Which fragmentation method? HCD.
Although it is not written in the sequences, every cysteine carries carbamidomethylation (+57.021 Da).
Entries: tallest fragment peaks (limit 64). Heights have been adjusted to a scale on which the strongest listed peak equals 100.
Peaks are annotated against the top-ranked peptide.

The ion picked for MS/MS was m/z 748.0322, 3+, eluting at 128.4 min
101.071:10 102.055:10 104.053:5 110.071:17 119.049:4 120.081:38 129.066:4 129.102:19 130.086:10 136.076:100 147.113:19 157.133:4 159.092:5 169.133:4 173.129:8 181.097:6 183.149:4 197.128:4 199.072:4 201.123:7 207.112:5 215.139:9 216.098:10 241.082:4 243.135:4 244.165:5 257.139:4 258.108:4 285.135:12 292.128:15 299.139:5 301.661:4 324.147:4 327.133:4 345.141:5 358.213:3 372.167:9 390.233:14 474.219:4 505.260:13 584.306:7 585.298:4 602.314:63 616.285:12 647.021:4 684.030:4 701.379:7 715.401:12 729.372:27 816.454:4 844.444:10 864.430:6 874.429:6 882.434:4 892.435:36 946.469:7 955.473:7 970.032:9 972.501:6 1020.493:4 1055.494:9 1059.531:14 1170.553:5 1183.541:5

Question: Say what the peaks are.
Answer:
147.113 → y1
390.233 → y4
505.260 → y5
602.314 → y6
301.661 → y6^2
715.401 → y7
844.444 → y8
972.501 → y9
1059.531 → y10
285.135 → b2
372.167 → b3
616.285 → b5
729.372 → b6
892.435 → b7
1055.494 → b8
129.102 → y1-H2O
130.086 → y1-NH3
584.306 → y6-H2O
955.473 → y9-NH3
1170.553 → y11-NH3
874.429 → b7-H2O
257.139 → a2
701.379 → a6
215.139 → internal-EL-CO
216.098 → internal-QS
243.135 → internal-EL
258.108 → internal-QE
292.128 → internal-YQ
299.139 → internal-YY-CO
327.133 → internal-YY
345.141 → internal-SQE
358.213 → internal-PFL
101.071 → imm Q
102.055 → imm E
110.071 → imm H
120.081 → imm F
136.076 → imm Y

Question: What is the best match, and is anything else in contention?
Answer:
- HFSPFLYYQSQELPN(+0.98)GSVK [0.99]

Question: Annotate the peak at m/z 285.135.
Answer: The signal at m/z 285.135 is annotated b2: the first 2 residues (HF), charge 1+.

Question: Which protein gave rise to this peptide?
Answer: Na(+)/H(+) exchange regulatory cofactor NHE-RF3 (PDZK1, Q5T2W1), residues 332 to 350 (shared; other genes: 1).

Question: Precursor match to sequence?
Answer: m/z calculated: 748.0320. Resulting error: +0.2 ppm.